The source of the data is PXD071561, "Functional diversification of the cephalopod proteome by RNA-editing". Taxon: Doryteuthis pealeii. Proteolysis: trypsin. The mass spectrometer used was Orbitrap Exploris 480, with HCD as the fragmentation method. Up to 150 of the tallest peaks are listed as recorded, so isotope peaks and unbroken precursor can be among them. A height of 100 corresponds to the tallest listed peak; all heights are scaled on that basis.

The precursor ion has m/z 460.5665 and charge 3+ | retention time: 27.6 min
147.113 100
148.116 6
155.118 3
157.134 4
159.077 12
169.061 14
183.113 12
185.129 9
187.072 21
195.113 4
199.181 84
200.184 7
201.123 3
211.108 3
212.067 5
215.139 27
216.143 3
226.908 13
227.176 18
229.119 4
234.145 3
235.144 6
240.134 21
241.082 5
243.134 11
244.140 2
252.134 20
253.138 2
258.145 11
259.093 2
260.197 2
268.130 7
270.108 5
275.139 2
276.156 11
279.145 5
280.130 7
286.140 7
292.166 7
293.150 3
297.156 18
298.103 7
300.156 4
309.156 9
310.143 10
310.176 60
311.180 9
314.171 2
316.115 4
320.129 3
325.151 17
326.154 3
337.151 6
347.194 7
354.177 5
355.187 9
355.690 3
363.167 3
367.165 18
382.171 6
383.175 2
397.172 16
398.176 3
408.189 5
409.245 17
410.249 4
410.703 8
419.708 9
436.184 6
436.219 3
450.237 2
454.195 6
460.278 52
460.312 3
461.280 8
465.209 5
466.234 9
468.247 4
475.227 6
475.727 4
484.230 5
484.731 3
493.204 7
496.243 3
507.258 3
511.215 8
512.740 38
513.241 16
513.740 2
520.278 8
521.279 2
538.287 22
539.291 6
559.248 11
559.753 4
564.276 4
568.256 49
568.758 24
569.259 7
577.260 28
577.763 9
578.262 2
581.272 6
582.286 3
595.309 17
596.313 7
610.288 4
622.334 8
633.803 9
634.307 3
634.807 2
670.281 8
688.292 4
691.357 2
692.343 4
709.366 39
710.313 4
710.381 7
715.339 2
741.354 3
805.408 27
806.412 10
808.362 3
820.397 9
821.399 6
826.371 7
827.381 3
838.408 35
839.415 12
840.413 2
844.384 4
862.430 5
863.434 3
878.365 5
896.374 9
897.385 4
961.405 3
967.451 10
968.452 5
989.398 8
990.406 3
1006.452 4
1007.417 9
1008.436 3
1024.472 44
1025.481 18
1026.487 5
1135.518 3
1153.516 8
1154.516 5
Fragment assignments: y1 (147.113); y2 (310.143); y3 (367.165); y4 (466.234); y5 (622.334); y6 (709.366); y6^2+ (355.187); y7 (838.408); y7^2+ (419.708); y8 (967.451); y8^2+ (484.230); y9 (1024.472); y9^2+ (512.740); y10 (1153.516); y10^2+ (577.260); y11^2+ (633.803); b2 (227.176); y6-H2O (691.357); y6-NH3 (692.343); y7-H2O (820.397); y7-H2O^2+ (410.703); y8-H2O^2+ (475.227); y10-H2O^2+ (568.256); a2 (199.181); int EG-CO (159.077); int EG-H2O (169.061); int EG (187.072); int LE-CO (215.139); int SR-CO (216.143); int EE-H2O (241.082); int LE (243.134); int SR (244.140); int EE (259.093); int EGE-H2O (298.103); int LEG (300.156); int EGE (316.115); int VGM(diox) (320.129); y1 isotope (148.116); a2 isotope (200.184); y6^2+ isotope (355.690); y8-H2O^2+ isotope (475.727); y8^2+ isotope (484.731); y9^2+ isotope (513.241); y9^2+ 2nd isotope (513.740); y10-H2O^2+ isotope (568.758); y10-H2O^2+ 2nd isotope (569.259); y10^2+ isotope (577.763); y10^2+ 2nd isotope (578.262); y11^2+ isotope (634.307); y11^2+ 2nd isotope (634.807); y7-H2O isotope (821.399); y7 isotope (839.415); y7 2nd isotope (840.413); y8 isotope (968.452); y9 isotope (1025.481); y9 2nd isotope (1026.487); y10 isotope (1154.516)
Interpretation: LLEGEESRVGM(diox)K - probable, 90%
Precursor error: +1.0 ppm; Share of listed intensity explained: 53%